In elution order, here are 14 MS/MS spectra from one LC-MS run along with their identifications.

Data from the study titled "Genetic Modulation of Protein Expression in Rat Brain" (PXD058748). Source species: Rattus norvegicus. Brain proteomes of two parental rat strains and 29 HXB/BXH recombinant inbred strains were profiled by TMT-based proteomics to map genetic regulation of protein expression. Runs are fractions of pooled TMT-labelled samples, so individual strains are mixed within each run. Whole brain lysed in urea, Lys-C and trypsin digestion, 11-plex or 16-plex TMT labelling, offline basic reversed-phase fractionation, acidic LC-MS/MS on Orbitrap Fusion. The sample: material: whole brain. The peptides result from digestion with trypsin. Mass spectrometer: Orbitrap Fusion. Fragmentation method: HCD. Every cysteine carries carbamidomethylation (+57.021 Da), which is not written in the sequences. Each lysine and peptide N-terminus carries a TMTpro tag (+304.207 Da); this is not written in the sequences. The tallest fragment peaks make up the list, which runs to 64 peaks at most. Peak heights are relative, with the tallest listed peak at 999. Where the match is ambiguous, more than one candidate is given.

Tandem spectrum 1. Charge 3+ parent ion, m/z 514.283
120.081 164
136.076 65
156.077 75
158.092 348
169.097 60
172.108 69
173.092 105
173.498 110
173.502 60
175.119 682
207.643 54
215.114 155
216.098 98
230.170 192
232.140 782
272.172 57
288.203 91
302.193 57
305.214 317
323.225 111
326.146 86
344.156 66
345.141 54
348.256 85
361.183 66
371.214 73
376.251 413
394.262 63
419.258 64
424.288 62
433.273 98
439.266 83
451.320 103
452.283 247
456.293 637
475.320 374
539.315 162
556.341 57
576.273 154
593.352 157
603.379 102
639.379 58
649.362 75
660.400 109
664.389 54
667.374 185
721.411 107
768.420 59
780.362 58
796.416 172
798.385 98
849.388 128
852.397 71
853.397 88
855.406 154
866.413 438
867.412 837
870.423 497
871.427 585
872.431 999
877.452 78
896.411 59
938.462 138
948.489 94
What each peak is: 175.12 y1 +R, 288.20 y2 +L, 456.29 y4 +PA, 593.35 y5 +H, 664.39 y6 +A, 721.41 y7 +G, 938.46 y9 +GC, 376.25 b1 +A, 475.32 b2 +V, 603.38 b3 +Q, 660.40 b4 +G, 877.45 b6 +CG, 948.49 b7 +A, 158.09 y1-17, 439.27 y4-17, 348.26 a1, 305.21 cleaved tag
Putative IDs: {"AVQGCGAHPALR": "99%"}

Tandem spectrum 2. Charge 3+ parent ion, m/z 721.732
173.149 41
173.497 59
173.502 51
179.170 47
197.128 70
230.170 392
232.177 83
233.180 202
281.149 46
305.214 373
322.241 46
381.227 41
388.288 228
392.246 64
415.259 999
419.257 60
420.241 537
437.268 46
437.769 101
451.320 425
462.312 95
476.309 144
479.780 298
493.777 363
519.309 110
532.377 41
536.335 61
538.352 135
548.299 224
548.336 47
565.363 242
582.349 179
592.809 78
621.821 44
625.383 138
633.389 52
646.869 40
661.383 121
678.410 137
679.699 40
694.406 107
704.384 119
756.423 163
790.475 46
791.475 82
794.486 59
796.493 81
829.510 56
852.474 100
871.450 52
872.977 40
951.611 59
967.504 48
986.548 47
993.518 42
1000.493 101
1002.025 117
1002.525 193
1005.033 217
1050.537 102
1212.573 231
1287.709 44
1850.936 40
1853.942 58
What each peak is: 451.32 y1 +K, 538.35 y2 +S, 625.38 y3 +S, 756.42 y4 +M, 871.45 y5 +D, 1000.49 y6 +E, 1212.57 y8 +PD, 420.24 b1 +D, 519.31 b2 +V, 951.61 b3 +K, 476.31 b3(2+), 582.35 b5(2+) +PD, 646.87 b6(2+) +E, 704.38 b7(2+) +D, 392.25 a1, 305.21 cleaved tag
Putative IDs: {"DVKPDEDMSSK": "99%"}

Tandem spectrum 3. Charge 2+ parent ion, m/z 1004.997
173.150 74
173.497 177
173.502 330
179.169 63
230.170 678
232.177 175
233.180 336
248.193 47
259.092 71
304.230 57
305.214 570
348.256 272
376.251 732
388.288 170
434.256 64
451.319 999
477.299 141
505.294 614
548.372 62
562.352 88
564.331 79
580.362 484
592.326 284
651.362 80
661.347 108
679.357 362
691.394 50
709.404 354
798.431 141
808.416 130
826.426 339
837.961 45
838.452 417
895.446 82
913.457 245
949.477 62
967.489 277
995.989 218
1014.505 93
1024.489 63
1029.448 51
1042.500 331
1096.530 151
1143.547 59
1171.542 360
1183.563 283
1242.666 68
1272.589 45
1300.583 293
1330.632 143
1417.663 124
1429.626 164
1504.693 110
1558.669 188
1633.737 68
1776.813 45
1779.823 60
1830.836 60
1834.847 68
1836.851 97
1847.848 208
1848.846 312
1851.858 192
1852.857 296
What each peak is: 451.32 y1 +K, 580.36 y2 +E, 709.40 y3 +E, 838.45 y4 +E, 967.49 y5 +E, 1096.53 y6 +E, 1183.56 y7 +S, 1330.63 y8 +F, 1417.66 y9 +S, 1504.69 y10 +S, 1633.74 y11 +E, 376.25 b1 +A, 505.29 b2 +E, 592.33 b3 +S, 679.36 b4 +S, 826.43 b5 +F, 913.46 b6 +S, 1042.50 b7 +E, 1171.54 b8 +E, 1300.58 b9 +E, 1429.63 b10 +E, 1558.67 b11 +E, 562.35 y2-18, 691.39 y3-18, 949.48 y5-18, 661.35 b4-18, 808.42 b5-18, 895.45 b6-18, 1024.49 b7-18, 348.26 a1, 477.30 a2, 564.33 a3, 651.36 a4, 798.43 a5, 1014.51 a7, 1143.55 a8, 1272.59 a9, 995.99 p-18(2+), 259.09 internal EE, 305.21 cleaved tag
Putative IDs: {"AESSFSEEEEEK": "99%"}

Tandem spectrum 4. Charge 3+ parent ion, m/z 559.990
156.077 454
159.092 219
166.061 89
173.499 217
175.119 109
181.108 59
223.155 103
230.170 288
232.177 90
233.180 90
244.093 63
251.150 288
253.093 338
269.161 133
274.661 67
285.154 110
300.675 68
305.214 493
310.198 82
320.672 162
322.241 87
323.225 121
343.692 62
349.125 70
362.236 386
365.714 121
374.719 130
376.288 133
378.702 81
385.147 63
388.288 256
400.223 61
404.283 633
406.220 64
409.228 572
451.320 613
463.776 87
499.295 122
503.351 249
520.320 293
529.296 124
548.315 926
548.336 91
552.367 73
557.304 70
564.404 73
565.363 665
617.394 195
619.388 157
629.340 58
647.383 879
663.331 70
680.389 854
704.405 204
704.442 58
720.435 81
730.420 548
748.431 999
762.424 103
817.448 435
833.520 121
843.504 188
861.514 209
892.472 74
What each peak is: 451.32 y1 +K, 565.36 y2 +N, 680.39 y3 +D, 817.45 y4 +H, 409.23 y4(2+), 362.24 b1 +G, 548.32 b2 +W, 647.38 b3 +V, 748.43 b4 +T, 861.51 b5 +I, 557.30 b7(2+) +HD, 548.34 y2-17, 400.22 y4-18(2+), 730.42 b4-18, 843.50 b5-18, 520.32 a2, 619.39 a3, 720.44 a4, 833.52 a5, 223.16 internal IH-28, 251.15 internal IH, 253.09 internal HD, 159.09 imm(W), 305.21 cleaved tag
Putative IDs: {"GWVTIHDNK": "99%"}

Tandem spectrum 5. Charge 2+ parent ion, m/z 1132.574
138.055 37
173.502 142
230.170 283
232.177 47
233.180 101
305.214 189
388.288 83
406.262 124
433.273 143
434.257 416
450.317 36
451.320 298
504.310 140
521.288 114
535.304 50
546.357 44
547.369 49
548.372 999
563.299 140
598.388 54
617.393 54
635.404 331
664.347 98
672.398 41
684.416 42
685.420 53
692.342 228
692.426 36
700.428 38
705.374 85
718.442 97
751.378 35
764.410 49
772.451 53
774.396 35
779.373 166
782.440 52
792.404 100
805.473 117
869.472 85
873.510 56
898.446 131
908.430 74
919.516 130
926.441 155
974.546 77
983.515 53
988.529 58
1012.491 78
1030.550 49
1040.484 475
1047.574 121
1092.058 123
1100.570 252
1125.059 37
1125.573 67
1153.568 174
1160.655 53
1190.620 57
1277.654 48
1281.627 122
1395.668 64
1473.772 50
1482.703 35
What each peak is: 451.32 y1 +K, 548.37 y2 +P, 635.40 y3 +S, 782.44 y4 +M[+15.9949], 869.47 y5 +S, 983.52 y6 +N, 434.26 b1 +E, 563.30 b2 +E, 692.34 b3 +E, 779.37 b4 +S, 926.44 b5 +F, 1040.48 b6 +N, 1153.57 b7 +I, 1281.63 b8 +Q, 1395.67 b9 +N, 1482.70 b10 +S, 617.39 y3-18, 718.44 y4-64, 805.47 y5-64, 919.52 y6-64, 1047.57 y7-64, 1160.66 y8-64, 908.43 b5-18, 406.26 a1, 535.30 a2, 664.35 a3, 751.38 a4, 898.45 a5, 1012.49 a6, 1125.57 a7, 1100.57 p-64(2+), 305.21 cleaved tag
Putative IDs: {"EEESFNIQNSM[+15.9949]SPK": "99%"}

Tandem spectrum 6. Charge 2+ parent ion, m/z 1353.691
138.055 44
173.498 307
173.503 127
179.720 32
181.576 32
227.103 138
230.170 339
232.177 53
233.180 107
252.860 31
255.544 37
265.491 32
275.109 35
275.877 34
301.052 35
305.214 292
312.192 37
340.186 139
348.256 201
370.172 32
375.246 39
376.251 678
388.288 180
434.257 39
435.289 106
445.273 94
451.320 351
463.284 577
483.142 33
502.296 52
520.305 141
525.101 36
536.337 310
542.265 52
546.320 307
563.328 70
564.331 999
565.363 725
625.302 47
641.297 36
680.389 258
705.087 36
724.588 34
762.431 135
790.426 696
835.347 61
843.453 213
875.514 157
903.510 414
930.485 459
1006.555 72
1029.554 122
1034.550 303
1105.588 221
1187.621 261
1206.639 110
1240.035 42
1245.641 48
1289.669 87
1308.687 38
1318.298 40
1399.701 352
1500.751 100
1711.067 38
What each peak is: 451.32 y1 +K, 565.36 y2 +N, 680.39 y3 +D, 843.45 y4 +Y, 930.49 y5 +S, 1029.55 y6 +V, 1187.62 y8 +GT, 1399.70 y10 +PD, 1500.75 y11 +T, 376.25 b1 +A, 463.28 b2 +S, 564.33 b3 +T, 790.43 b5 +PE, 903.51 b6 +I, 1034.55 b7 +M, 1105.59 b8 +A, 1206.64 b9 +T, 445.27 b2-18, 546.32 b3-18, 1289.67 b10-18, 348.26 a1, 435.29 a2, 536.34 a3, 762.43 a5, 875.51 a6, 1006.56 a7, 227.10 internal PE, 340.19 internal PEI, 542.27 internal PEIMA, 305.21 cleaved tag
Putative IDs: {"ASTPEIMATTPDGTVSYDNK": "99%"}

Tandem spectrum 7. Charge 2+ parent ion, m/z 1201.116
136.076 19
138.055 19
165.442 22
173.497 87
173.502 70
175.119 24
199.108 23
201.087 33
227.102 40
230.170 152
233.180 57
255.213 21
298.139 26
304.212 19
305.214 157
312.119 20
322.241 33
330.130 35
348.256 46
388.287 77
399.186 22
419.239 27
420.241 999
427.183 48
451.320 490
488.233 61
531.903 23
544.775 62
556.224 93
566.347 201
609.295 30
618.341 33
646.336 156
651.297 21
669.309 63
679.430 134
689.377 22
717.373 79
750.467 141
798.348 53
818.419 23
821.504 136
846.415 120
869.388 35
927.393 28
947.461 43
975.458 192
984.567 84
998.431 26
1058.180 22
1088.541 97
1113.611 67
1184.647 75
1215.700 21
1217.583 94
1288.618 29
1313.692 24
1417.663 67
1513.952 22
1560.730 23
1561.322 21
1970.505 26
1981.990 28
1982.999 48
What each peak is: 451.32 y1 +K, 566.35 y2 +D, 679.43 y3 +L, 750.47 y4 +A, 821.50 y5 +A, 984.57 y6 +Y, 1113.61 y7 +E, 1184.65 y8 +A, 1313.69 y9 +E, 1981.99 y15, 420.24 b1 +D, 646.34 b3 +PE, 717.37 b4 +A, 846.42 b5 +E, 975.46 b6 +E, 1088.54 b7 +I, 1217.58 b8 +E, 1288.62 b9 +A, 1417.66 b10 +E, 618.34 a3, 689.38 a4, 818.42 a5, 947.46 a6, 199.11 internal PE-28, 201.09 internal EA, 227.10 internal PE, 298.14 internal PEA, 312.12 internal EAE-18, 330.13 internal EAE, 427.18 internal PEAE, 556.22 internal PEAEE, 669.31 internal PEAEEI, 136.08 imm(Y), 305.21 cleaved tag, 1983.00 y15 M+1
Putative IDs: {"DPEAEEIEAEYAALDK": "99%"}

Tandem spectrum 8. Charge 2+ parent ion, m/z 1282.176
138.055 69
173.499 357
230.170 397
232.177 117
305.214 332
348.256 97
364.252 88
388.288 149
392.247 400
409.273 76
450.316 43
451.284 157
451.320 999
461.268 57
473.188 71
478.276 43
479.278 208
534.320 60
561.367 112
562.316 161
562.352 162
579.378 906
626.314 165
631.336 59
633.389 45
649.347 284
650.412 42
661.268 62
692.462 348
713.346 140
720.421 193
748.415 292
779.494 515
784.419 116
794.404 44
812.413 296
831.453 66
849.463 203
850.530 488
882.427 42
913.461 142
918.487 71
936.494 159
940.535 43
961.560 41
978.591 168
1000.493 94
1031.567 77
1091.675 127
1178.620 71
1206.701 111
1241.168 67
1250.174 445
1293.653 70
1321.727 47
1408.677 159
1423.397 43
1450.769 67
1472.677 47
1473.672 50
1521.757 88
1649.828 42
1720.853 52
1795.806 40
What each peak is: 451.32 y1 +K, 579.38 y2 +Q, 692.46 y3 +I, 779.49 y4 +S, 850.53 y5 +A, 978.59 y6 +Q, 1091.68 y7 +L, 1206.70 y8 +D, 1321.73 y9 +D, 1450.77 y10 +E, 392.25 b1 +S, 479.28 b2 +S, 626.31 b3 +M[+15.9949], 713.35 b4 +S, 812.41 b5 +V, 913.46 b6 +T, 1000.49 b7 +S, 1472.68 b11, 561.37 y2-18, 562.35 y2-17, 961.56 y6-17, 461.27 b2-18, 562.32 b3-64, 649.35 b4-64, 748.42 b5-64, 794.40 b5-18, 849.46 b6-64, 936.49 b7-64, 1178.62 b9-64, 1293.65 b10-64, 1408.68 b11-64, 1521.76 b12-64, 1649.83 b13-64, 1720.85 b14-64, 364.25 a1, 451.28 a2, 784.42 a5, 1250.17 p-64(2+), 473.19 internal LEDD, 305.21 cleaved tag, 1473.67 b11 M+1
Putative IDs: {"SSM[+15.9949]SVTSLEDDLQASIQK": "99%"}

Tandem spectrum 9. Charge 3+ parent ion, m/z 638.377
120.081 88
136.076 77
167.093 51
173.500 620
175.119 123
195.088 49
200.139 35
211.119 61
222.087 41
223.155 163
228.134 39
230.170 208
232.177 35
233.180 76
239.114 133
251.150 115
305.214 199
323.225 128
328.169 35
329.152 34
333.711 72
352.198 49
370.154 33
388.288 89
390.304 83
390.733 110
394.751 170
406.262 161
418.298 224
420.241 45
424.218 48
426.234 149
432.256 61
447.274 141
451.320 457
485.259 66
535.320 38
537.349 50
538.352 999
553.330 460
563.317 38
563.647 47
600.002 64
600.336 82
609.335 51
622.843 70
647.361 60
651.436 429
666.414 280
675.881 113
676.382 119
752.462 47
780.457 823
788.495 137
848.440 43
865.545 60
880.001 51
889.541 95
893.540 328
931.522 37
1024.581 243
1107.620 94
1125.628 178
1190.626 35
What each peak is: 451.32 y1 +K, 538.35 y2 +S, 651.44 y3 +I, 788.50 y4 +H, 394.75 y4(2+), 889.54 y5 +T, 406.26 b1 +T, 553.33 b2 +F, 666.41 b3 +I, 780.46 b4 +N, 893.54 b5 +L, 1024.58 b6 +M, 1125.63 b7 +T, 535.32 b2-18, 1107.62 b7-18, 622.84 b8-18(2+), 752.46 a4, 865.55 a5, 200.14 internal IN-28, 211.12 internal TH-28, 223.16 internal HI-28, 228.13 internal IN, 239.11 internal TH, 251.15 internal HI, 352.20 internal THI, 370.15 internal MTH, 120.08 imm(F), 305.21 cleaved tag
Putative IDs: {"TFINLMTHISK": "99%"}

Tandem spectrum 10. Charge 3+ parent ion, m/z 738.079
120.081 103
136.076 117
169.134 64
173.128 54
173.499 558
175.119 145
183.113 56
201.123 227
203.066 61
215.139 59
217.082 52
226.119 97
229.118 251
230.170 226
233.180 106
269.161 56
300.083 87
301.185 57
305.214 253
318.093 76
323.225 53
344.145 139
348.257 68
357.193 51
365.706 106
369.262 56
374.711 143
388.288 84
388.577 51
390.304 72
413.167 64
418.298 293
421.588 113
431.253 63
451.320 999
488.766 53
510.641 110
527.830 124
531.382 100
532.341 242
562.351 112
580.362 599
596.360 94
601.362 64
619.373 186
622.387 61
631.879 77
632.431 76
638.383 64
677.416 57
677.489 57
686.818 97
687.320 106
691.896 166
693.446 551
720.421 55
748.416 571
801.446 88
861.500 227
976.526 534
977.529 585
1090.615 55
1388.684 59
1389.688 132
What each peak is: 451.32 y1 +K, 580.36 y2 +E, 693.45 y3 +L, 418.30 b1 +L, 532.34 b2 +N, 619.37 b3 +S, 748.42 b4 +E, 861.50 b5 +L, 976.53 b6 +D, 562.35 y2-18, 601.36 b3-18, 1388.68 b10-18, 390.30 a1, 720.42 a4, 173.13 internal SI-28, 183.11 internal SI-18, 201.12 internal SI, 203.07 internal DS, 217.08 internal SE, 229.12 internal LD, 300.08 internal DDS-18, 318.09 internal DDS, 344.15 internal DLD, 305.21 cleaved tag, 977.53 b6 M+1
Putative IDs: {"LNSELDLDDSILEK": "99%"}

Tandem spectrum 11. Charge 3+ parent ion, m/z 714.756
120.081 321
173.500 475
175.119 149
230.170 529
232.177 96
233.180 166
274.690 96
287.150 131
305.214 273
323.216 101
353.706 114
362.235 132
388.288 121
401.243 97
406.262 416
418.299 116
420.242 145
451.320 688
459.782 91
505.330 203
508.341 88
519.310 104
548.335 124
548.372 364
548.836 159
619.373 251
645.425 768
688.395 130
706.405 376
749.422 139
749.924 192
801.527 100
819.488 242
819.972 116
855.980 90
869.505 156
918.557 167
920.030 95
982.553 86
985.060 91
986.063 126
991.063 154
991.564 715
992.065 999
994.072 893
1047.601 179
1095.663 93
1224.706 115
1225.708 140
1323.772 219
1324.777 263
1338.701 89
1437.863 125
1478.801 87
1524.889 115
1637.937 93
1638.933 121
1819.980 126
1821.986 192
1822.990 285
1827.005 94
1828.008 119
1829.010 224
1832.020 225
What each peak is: 451.32 y1 +K, 548.37 y2 +P, 274.69 y2(2+), 645.43 y3 +P, 323.22 y3(2+), 801.53 y4 +R, 1095.66 y6 +FF, 548.34 y6(2+), 1224.71 y7 +E, 1323.77 y8 +V, 1637.94 y11 +NSI, 406.26 b1 +T, 505.33 b2 +V, 619.37 b3 +N, 706.41 b4 +S, 819.49 b5 +I, 918.56 b6 +V, 1047.60 b7 +E, 749.42 b10(2+) +FFR, 688.40 b4-18, 120.08 imm(F), 305.21 cleaved tag, 548.84 y6(2+) M+1, 749.92 b10(2+) M+1, 1225.71 y7 M+1, 1324.78 y8 M+1, 1638.93 y11 M+1
Putative IDs: {"TVNSIVEFFRPPK": "99%"}

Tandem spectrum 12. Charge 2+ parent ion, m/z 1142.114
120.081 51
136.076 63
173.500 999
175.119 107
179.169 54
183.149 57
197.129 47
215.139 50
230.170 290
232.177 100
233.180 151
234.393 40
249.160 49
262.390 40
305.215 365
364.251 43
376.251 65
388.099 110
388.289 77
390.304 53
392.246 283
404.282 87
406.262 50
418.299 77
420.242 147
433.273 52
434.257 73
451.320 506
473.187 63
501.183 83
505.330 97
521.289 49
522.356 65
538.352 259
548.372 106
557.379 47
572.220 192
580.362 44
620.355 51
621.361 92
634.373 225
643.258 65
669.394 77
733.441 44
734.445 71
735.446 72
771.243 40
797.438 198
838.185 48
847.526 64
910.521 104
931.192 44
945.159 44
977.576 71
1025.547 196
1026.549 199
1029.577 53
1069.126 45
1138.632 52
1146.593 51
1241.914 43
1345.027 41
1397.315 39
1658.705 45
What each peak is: 451.32 y1 +K, 538.35 y2 +S, 669.39 y3 +M, 392.25 b1 +S, 505.33 b2 +L, 634.37 b3 +E, 797.44 b4 +Y, 910.52 b5 +L, 1025.55 b6 +D, 1138.63 b7 +L, 364.25 a1, 120.08 imm(F), 136.08 imm(Y), 305.22 cleaved tag, 1026.55 b6 M+1
Putative IDs: {"SLEYLDLSFNQMSK": "99%"}

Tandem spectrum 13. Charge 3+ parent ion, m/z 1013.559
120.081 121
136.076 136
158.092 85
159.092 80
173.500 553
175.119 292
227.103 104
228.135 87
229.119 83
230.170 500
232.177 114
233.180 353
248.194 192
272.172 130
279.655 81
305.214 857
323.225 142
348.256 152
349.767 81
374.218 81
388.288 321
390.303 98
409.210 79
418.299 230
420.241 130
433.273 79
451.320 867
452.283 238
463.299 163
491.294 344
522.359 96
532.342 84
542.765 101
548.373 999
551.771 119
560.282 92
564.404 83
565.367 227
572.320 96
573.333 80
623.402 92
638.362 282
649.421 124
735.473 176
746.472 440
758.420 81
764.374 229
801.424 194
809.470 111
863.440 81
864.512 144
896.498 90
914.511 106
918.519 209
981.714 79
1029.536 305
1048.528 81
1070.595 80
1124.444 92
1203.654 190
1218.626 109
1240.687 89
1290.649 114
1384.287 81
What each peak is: 451.32 y1 +K, 548.37 y2 +P, 649.42 y3 +T, 746.47 y4 +P, 1203.65 y9, 491.29 b1 +W, 638.36 b2 +F, 801.42 b3 +Y, 914.51 b4 +I, 1029.54 b5 +D, 1290.65 b8 +FGG, 918.52 b10(2+) +LK, 809.47 y10-18(2+), 896.50 b4-18, 463.30 a1, 228.14 internal GGL, 120.08 imm(F), 136.08 imm(Y), 159.09 imm(W), 305.21 cleaved tag
Putative IDs: {"WFYIDFGGLKPSGSEPTPK": "90%"}

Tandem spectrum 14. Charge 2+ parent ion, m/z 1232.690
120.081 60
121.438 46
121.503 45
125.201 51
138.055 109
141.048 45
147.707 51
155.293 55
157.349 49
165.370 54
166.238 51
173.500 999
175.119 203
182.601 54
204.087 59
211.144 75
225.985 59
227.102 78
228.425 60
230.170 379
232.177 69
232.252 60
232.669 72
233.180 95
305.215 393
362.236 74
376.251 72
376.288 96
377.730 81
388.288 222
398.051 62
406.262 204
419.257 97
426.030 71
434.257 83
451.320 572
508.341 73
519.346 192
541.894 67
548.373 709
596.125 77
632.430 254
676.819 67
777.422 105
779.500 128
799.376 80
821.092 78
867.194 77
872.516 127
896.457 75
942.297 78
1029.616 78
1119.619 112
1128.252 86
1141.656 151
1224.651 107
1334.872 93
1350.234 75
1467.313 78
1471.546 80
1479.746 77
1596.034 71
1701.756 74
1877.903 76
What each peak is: 451.32 y1 +K, 548.37 y2 +P, 1224.65 y9, 406.26 b1 +T, 519.35 b2 +L, 632.43 b3 +L, 779.50 b4 +F, 1141.66 b7 +TFN, 120.08 imm(F), 305.22 cleaved tag
Putative IDs: {"TLLFTFNVPGSGNTYPK": "99%"}